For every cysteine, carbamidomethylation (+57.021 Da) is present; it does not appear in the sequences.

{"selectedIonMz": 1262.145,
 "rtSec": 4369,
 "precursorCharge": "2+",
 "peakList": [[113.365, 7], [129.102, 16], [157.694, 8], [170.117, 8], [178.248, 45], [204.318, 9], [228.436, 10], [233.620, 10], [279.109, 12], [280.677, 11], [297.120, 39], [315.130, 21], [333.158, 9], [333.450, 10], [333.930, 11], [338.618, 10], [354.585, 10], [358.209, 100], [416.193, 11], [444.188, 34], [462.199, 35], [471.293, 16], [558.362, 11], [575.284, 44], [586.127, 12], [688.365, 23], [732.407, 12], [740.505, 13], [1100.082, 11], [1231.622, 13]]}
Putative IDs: {"(ac)-NGTFLLNTIFEGEELANFIPNK": "possible"}
Observed mass: 2522.275 Da
Annotated peaks: 358.21 y3, 471.29 y4, 732.41 y6, 1231.62 y11, 315.13 b3, 462.20 b4, 575.28 b5, 688.37 b6, 129.10 y1-H2O, 297.12 b3-H2O, 444.19 b4-H2O, 333.16 internal ANF

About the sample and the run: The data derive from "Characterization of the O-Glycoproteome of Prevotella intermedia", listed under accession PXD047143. The sample was obtained from Prevotella intermedia ATCC 25611 = DSM 20706. Sample conditions: strain: ATCC 25611. The peptides come from proteins digested with trypsin. The measurements were made on Orbitrap Fusion Lumos.